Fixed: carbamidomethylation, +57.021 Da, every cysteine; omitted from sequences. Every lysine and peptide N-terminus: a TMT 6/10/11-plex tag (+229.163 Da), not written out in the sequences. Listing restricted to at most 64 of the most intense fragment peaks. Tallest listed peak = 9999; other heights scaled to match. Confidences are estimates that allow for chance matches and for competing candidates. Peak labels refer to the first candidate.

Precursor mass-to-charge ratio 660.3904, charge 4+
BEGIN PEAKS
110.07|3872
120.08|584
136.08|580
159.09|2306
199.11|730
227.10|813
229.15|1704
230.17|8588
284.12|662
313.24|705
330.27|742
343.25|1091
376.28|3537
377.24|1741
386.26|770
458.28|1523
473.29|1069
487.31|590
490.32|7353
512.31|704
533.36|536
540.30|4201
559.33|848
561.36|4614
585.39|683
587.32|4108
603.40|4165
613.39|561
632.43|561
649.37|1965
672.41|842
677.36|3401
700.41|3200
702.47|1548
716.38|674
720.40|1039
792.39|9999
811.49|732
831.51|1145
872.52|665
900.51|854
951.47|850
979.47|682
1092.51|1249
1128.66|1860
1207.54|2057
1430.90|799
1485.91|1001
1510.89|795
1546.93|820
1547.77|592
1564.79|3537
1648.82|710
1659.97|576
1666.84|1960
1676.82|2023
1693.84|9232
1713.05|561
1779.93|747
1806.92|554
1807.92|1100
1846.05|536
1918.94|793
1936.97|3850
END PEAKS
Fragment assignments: 136.08 = imm(Y); 229.15 = y2; 230.17 = tag ion; 343.25 = b1; 458.28 = b2; 559.33 = a3; 587.32 = b3; 672.41 = a4; 700.41 = b4; 1128.66 = y8; 1485.91 = y9; 1510.89 = b10; 1713.05 = y12
Top hit: IDELPEGAVKPPANKYPI (90%)
Mods: only the fixed ones; Theoretical neutral mass: 2637.5350 Da; Share of listed intensity explained: 22%; Cleavages seen: 8 of 17; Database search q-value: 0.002; From protein: Hepatoma-derived growth factor-related protein 3 (HDGFL3, Q9Y3E1); Position in protein: 29-46; Organism: Homo sapiens; Peptide ends: one end was not made by the enzyme; Order not fixed by the main ion series: P5-E6, G7-V9, P11-Y16, P17-I18

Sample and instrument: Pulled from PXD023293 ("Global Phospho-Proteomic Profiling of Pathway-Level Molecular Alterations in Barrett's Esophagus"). The sample material stems from Homo sapiens. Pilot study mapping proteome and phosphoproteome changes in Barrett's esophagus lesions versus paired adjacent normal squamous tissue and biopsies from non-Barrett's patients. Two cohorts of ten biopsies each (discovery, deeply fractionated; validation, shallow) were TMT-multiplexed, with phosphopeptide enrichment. Sample conditions: material: esophageal biopsy; multiplexed: Barrett's esophagus, paired adjacent normal and non-Barrett's control biopsies. Protein digestion was performed with trypsin. Analysis was carried out on Q Exactive HF-X. Where isotope peaks gave a fragment's charge, it was converted to its singly charged m/z.